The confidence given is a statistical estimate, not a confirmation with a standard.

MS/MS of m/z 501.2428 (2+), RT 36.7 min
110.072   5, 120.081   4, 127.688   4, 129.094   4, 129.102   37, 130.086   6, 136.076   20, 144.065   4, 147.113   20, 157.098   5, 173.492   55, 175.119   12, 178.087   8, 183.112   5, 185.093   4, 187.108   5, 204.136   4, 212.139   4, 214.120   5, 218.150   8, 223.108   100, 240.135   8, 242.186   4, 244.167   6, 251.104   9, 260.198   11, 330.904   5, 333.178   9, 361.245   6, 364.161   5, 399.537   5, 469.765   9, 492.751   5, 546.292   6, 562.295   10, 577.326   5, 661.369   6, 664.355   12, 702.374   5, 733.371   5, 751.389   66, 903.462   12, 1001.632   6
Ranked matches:
1. SYSSSETLK, 0.99
Modifications: none
Calculated mass: 1000.4713 Da
Mass error: -0.3 ppm
Explained intensity: 57%
Bond coverage: 6 of 8
Order not fixed by the main ion series: S1-Y2, S5-E6
Peak annotations: 129.102 [y1-H2O], 130.086 [y1-NH3], 136.076 [immonium Y], 147.113 [y1], 223.108 [a2], 242.186 [y2-H2O], 251.104 [b2], 260.198 [y2], 361.245 [y3], 577.326 [y5], 664.355 [y6], 733.371 [y7-H2O], 751.389 [y7]

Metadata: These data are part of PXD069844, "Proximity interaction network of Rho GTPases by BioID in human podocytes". The biological source of the sample is Homo sapiens. Experimental condition: material: immortalized podocytes, streptavidin pulldown; treatment: BioID bait Cdc42; genotype: wild type. Protease for the digest: trypsin. Spectrometer: Orbitrap Fusion.